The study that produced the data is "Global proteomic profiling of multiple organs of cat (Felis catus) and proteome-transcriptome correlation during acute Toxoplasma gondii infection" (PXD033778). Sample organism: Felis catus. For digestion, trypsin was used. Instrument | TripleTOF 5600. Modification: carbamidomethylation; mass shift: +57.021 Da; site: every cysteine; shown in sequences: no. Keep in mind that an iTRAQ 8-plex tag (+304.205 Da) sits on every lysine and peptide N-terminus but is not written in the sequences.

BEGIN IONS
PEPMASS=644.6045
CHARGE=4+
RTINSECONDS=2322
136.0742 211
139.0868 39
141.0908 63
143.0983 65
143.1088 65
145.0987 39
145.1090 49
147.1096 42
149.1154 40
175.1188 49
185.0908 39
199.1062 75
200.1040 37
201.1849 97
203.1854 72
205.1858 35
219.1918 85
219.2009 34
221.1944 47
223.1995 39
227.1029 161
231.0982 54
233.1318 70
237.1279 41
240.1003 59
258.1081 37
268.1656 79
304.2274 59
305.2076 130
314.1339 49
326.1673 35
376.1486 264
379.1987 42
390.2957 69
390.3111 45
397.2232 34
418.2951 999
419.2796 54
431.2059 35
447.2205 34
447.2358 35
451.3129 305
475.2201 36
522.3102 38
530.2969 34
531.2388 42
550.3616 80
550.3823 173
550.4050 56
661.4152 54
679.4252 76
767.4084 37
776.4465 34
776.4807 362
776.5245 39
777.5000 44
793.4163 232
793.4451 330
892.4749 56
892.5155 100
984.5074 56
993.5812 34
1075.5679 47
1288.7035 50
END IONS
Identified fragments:
  136.0742 Imm-Y
  199.1062 int. PE-CO
  200.1040 int. QA
  227.1029 int. PE
  231.0982 int. TE
  258.1081 int. EQ
  326.1673 int. PEV
  376.1486 int. PYD
  390.2957 a1
  418.2951 b1
  451.3129 y1
  475.2201 int. PYDV
  550.3823 y2
  661.4152 y3-H2O
  679.4252 y3
  776.4807 y4
  793.4451 b4
  892.5155 b5
Interpretation: LPYDVTTEQALTYPEVK
Reliability: probable
Modifications: only the fixed ones; Molecular formula: C104[13C]14H187N25[15N]2O36; Monoisotopic mass: 2574.4042 Da; Precursor mass error: -6.0 ppm; Explained intensity: 57%; Bonds covered: 7 of 16; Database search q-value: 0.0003; Protein match: IQ motif containing GTPase activating protein 2 (IQGAP2, A0ABI7Z515); Species: Felis catus; Neutral mass: 2574.389 Da; Residues whose order the peaks leave open: P2-D4, T6-Y13